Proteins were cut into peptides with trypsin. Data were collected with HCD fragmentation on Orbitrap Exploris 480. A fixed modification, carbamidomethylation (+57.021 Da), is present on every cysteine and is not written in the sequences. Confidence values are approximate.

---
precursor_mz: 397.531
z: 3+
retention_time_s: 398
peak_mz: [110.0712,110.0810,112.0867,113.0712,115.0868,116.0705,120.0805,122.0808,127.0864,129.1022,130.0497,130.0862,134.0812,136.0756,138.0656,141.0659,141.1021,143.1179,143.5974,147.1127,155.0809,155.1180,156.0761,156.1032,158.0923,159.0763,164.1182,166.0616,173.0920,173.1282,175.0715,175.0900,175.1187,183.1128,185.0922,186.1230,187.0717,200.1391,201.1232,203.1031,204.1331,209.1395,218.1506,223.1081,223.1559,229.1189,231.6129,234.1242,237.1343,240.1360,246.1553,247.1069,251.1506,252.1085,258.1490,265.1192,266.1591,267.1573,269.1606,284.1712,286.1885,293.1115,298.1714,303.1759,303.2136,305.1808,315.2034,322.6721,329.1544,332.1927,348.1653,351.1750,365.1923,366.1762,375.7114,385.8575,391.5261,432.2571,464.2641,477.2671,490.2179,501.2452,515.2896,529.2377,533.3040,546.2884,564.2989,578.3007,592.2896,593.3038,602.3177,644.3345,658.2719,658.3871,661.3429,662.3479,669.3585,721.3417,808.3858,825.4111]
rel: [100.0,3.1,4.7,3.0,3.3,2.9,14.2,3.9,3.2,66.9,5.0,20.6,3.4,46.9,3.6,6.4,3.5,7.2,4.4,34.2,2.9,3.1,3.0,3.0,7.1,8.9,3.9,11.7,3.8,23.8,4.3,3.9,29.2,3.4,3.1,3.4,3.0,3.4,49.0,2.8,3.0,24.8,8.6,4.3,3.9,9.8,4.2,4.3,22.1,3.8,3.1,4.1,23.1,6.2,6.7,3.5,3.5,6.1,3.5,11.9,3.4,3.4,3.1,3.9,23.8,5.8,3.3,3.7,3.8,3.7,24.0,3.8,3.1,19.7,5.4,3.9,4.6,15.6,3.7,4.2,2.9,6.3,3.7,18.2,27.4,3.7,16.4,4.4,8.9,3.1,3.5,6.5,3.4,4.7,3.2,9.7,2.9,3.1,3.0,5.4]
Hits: {"HVEYETEKR": "confident"}
Bond coverage: 7 of 8; Measured neutral mass: 1189.571 Da; Residues the ladder does not order: H1-V2
Peak annotations:
y1 +R: 175.1187
y2 +K: 303.2136
y3 +E: 432.2571
y4 +T: 533.3040
y4^2+: 267.1573
y5 +E: 662.3479
y6 +Y: 825.4111
b2 +HV: 237.1343
b3 +E: 366.1762
b4 +Y: 529.2377
b4^2+: 265.1192
b5 +E: 658.2719
y1-NH3: 158.0923
y2-NH3: 286.1885
y2-NH3^2+: 143.5974
y4-H2O: 515.2896
y4-H2O^2+: 258.1490
y5-H2O: 644.3345
y5-H2O^2+: 322.6721
y6-NH3: 808.3858
b3-H2O: 348.1653
a2: 209.1395
a4: 501.2452
prec-H2O^3+: 391.5261
internal VE-CO: 201.1232
internal VE: 229.1189
internal EY: 293.1115
H immonium: 110.0712
R-NH3 immonium: 112.0867
Y immonium: 136.0756